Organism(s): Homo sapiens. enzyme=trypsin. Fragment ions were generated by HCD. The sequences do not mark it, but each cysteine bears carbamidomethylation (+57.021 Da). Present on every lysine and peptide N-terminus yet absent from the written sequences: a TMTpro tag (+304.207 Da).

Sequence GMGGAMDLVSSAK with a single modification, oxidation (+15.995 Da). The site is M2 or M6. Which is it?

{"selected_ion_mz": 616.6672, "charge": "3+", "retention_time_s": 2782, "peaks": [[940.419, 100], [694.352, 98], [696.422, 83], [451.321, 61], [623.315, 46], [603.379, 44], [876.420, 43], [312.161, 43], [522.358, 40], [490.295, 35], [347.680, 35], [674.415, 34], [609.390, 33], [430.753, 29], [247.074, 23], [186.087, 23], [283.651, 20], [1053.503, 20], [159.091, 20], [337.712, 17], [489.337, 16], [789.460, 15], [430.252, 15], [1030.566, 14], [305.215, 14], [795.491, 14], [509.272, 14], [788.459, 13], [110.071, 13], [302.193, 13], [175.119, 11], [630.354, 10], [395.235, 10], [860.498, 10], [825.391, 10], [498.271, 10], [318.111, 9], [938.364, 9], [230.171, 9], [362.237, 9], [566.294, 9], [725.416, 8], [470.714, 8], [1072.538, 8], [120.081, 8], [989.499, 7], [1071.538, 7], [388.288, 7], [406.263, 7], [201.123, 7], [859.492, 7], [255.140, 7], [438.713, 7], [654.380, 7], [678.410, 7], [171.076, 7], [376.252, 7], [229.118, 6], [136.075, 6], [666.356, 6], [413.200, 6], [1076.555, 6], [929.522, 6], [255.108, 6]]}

Result: site M2, GM(ox)GGAMDLVSSAK. What is seen for b2 at 509.272, b4 at 623.315 and b5 at 694.352 fits M2 and does not fit M6.

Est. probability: 0.99
Annotation: b7 = 940.419 | b5 = 694.352 | y4 = 696.422 | y1 = 451.321 | b4 = 623.315 | b7-CH4SO = 876.420 | y2 = 522.358 | y3 = 609.390 | internal-MD = 247.074 | internal-GGA = 186.087 | b8 = 1053.503 | intact tag = 305.215 | y5 = 795.491 | b2 = 509.272 | b5-CH4SO = 630.354 | b6 = 825.391 | internal-AMD = 318.111 | b1 = 362.237 | b3 = 566.294 | b8-CH4SO = 989.499 | internal-DL-CO = 201.123 | y4-H2O = 678.410 | internal-DL = 229.118 | a5 = 666.356